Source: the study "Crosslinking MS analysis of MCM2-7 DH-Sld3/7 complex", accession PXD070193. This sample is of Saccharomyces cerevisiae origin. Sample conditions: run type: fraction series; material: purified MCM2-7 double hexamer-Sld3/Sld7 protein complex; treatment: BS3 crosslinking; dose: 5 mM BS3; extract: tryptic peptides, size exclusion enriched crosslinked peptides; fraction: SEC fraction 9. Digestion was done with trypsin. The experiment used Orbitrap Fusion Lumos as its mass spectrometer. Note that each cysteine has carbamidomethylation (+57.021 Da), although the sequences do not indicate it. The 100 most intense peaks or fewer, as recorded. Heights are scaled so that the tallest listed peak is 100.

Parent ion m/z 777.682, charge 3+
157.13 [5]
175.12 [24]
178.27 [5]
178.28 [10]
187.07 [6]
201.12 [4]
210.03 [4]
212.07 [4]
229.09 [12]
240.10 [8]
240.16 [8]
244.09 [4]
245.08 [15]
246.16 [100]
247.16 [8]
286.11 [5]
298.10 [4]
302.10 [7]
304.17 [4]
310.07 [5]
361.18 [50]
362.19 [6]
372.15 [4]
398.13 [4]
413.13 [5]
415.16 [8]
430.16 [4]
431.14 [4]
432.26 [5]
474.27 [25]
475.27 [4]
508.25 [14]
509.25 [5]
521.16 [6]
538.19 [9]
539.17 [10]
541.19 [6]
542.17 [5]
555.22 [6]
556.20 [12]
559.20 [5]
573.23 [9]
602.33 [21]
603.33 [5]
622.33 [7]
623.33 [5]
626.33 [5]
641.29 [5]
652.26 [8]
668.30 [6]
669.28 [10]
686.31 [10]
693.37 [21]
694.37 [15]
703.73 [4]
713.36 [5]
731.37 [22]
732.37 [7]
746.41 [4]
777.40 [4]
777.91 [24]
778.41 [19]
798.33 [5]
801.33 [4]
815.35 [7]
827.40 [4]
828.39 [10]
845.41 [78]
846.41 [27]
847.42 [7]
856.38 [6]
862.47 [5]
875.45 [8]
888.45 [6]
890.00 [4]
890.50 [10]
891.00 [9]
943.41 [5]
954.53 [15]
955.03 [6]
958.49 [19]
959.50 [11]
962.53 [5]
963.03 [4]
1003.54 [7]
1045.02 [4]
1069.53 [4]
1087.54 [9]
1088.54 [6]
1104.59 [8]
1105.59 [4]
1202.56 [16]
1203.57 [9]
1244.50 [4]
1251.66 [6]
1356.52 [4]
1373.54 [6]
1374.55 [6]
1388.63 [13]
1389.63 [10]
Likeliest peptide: NNGESAIEQGEDEINEQLN[+0.9840]AR (confidence 99%)
PTMs: deamidation on N19
Formula: C92H147N29O42
Bond coverage: 17 of 20
Protein: DNA replication licensing factor MCM2 (MCM2, P29469)
Protein's organism: Saccharomyces cerevisiae
Order not shown by the fragments: S5-A6, G10-E11
Peak identities:
175.12  y1
187.07  GE internal
212.07  b2-NH3
229.09  b2
244.09  NE internal
245.08  ED internal
246.16  y2
247.16  y2 isotope
286.11  b3
302.10  GED internal
361.18  y3
362.19  y3 isotope
372.15  NEQ internal
398.13  b4-NH3
415.16  b4
430.16  QGED internal
431.14  GEDE internal
474.27  y4
475.27  y4 isotope
555.22  b6-H2O
556.20  b6-NH3
573.23  b6
602.33  y5
603.33  y5 isotope
668.30  b7-H2O
669.28  b7-NH3
686.31  b7
713.36  y6-H2O
731.37  y6
732.37  y6 isotope
798.33  b8-NH3
815.35  b8
827.40  y7-H2O
828.39  y7-NH3
845.41  y7
846.41  y7 isotope
847.42  y7 2nd isotope
943.41  b9
958.49  y8
959.50  y8 isotope
1069.53  y9-H2O
1087.54  y9
1088.54  y9 isotope
1202.56  y10
1203.57  y10 isotope
1244.50  b12
1356.52  b13-NH3
1373.54  b13
1374.55  b13 isotope
1388.63  y12
1389.63  y12 isotope